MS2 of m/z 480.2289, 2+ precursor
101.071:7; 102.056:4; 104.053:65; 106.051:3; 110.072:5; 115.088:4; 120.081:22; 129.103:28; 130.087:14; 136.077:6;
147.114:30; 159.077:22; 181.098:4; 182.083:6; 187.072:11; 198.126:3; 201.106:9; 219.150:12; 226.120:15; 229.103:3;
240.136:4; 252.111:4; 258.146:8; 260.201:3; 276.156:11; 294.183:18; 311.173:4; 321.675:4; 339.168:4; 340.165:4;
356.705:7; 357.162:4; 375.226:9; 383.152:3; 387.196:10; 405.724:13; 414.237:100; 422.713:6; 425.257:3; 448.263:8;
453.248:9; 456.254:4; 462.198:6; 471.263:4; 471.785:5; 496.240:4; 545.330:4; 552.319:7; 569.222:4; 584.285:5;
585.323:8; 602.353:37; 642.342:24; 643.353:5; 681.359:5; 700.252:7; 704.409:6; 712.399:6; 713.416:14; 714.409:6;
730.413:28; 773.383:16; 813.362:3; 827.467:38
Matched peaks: y1+ +K (147.11); y2+ +L (260.20); y4+ +GM (448.26); y5+ +H (585.32); y6+ +G (642.34); y6++ (321.68); y7+ +M (773.38); y7++ (387.20); y8++ +A (422.71); b2+ +DA (187.07); b6+ (569.22); b7+ +M (700.25); y1-H2O+ (129.10); y1-NH3+ (130.09); a2+ (159.08); int(GHG) (252.11); int(MGHG) (383.15); immonium M (104.05); immonium H (110.07)
Ranked matches:
1) DAMGHGMLK (prob. 0.99)
Modifications: none
Chemical formula: C39H66N12O12S2
Calculated monoisotopic mass: 958.4365 Da
Precursor error: +7.1 ppm
Share of listed intensity explained: 36%
Residues the ladder does not order: none
Likely also present: MPQGGIVEK, charge 2, m/z 479.76; its peaks: b2+ (229.10); y2+ (276.16); b3+ (357.16); y3+ (375.23); y5+ (545.33); b6+ (584.29); y6+ (602.35); y7+ (730.41); y8+ (827.47)

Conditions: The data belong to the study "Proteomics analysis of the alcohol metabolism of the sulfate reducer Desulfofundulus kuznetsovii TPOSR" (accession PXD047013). The analysed material came from Desulfofundulus sp. TPOSR. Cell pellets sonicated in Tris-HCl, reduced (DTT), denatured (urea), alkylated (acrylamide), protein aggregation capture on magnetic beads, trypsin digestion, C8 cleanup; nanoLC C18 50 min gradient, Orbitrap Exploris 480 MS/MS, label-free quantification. Experimental condition: strain: TPOSR (DSM 110707); genome: GCF_011393055.1; material: cells; treatment: methanol (20 mM) as electron donor; time: mid-exponential phase. Digestion: trypsin. Precursors were fragmented using HCD; instrument: Orbitrap Exploris 480.